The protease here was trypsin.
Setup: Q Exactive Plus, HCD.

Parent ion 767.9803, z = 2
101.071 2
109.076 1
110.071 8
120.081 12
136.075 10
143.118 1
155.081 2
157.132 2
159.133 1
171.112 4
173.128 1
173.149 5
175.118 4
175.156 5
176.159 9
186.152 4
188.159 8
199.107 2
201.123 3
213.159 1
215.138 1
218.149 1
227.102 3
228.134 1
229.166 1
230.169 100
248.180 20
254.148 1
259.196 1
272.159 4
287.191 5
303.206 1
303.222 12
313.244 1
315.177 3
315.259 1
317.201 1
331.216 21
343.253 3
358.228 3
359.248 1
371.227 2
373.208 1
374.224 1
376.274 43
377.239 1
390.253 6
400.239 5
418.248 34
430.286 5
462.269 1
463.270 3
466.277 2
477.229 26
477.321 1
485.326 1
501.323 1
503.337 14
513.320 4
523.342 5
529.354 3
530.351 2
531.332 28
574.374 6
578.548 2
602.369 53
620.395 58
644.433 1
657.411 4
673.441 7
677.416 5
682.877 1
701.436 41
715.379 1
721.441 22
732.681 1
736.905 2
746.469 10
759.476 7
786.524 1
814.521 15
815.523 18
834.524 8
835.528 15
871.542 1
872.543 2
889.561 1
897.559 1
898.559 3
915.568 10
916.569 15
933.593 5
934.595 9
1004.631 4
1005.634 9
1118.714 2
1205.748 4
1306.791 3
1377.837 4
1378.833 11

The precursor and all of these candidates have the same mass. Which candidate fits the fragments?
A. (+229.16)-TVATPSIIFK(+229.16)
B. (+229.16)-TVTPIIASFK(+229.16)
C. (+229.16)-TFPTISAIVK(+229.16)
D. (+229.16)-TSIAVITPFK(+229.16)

D; (+229.16)-TSIAVITPFK(+229.16). b and y ions matched in the spectrum: 7 for A, 6 for B, 4 for C and 14 for D.

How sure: confident
Peak assignments: 376.274 y1 | 523.342 y2 | 620.395 y3 | 721.441 y4 | 834.524 y5 | 933.593 y6 | 1004.631 y7 | 331.216 b1 | 418.248 b2 | 531.332 b3 | 602.369 b4 | 701.436 b5 | 814.521 b6 | 915.568 b7 | 359.248 y1-NH3 | 916.569 y6-NH3 | 400.239 b2-H2O | 513.320 b3-H2O | 897.559 b7-H2O | 303.222 a1 | 390.253 a2 | 503.337 a3 | 574.374 a4 | 673.441 a5 | 786.524 a6 | 143.118 internal-AV-CO | 171.112 internal-AV | 173.128 internal-SI-CO | 199.107 internal-TP | 201.123 internal-SI | 213.159 internal-VI | 215.138 internal-IT | 254.148 internal-SIA-H2O | 272.159 internal-SIA | 371.227 internal-SIAV | 120.081 Imm-F | 230.169 intact tag